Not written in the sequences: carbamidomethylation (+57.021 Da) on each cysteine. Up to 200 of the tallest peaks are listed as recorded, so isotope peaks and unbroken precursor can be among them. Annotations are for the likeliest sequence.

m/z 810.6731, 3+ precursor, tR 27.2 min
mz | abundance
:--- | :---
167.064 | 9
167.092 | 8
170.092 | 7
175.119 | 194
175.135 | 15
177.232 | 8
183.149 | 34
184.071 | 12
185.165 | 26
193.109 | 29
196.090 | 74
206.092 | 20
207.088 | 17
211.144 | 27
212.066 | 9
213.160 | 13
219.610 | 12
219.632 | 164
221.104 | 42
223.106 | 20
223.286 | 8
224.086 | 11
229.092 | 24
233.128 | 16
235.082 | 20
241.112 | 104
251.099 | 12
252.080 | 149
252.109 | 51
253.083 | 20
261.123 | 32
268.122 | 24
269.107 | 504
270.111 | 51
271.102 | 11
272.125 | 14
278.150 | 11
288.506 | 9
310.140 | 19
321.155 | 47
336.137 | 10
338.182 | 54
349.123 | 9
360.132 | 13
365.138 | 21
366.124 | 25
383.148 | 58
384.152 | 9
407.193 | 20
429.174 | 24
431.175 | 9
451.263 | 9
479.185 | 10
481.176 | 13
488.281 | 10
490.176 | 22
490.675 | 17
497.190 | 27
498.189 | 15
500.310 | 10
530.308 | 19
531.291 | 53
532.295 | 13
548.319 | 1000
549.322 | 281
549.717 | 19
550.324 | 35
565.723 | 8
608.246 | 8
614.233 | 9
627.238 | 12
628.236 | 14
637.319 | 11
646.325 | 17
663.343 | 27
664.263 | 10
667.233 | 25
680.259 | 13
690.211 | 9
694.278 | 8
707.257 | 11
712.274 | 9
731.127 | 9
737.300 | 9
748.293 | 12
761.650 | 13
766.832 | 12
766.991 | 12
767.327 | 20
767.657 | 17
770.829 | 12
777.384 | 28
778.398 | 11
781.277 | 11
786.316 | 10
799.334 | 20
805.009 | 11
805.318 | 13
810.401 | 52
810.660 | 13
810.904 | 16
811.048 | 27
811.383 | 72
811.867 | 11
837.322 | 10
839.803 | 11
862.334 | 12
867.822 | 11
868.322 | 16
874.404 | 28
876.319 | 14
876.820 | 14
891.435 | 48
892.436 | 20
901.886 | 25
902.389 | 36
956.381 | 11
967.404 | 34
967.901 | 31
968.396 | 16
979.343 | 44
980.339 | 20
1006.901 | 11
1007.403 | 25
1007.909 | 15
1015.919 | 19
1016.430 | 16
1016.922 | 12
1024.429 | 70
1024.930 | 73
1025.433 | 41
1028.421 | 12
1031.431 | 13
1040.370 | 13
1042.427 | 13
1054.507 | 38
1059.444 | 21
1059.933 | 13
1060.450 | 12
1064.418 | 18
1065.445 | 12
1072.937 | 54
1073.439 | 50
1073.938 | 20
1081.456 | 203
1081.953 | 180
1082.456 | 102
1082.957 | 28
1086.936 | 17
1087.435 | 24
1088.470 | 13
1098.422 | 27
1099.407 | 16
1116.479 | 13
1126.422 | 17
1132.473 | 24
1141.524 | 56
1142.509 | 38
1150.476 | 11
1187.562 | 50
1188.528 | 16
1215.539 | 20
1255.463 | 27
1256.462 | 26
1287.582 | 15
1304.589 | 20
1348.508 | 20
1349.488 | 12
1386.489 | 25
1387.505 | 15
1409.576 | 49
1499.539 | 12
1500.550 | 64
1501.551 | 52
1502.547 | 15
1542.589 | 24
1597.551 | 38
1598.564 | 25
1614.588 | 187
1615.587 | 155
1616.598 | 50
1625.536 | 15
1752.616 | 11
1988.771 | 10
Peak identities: none made
Candidate: no confident match

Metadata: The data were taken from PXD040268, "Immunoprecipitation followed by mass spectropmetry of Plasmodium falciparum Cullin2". The sample derives from Plasmodium falciparum 3D7. Experimental condition: material: asexual blood-stage parasites (saponin-isolated); genotype: PfCullin-2-cDDHA knock-in (HA-tagged); treatment: bait PfCullin-2-HA; extract: anti-HA immunoprecipitate. The peptides result from digestion with trypsin. Instrument: Q Exactive HF, HCD.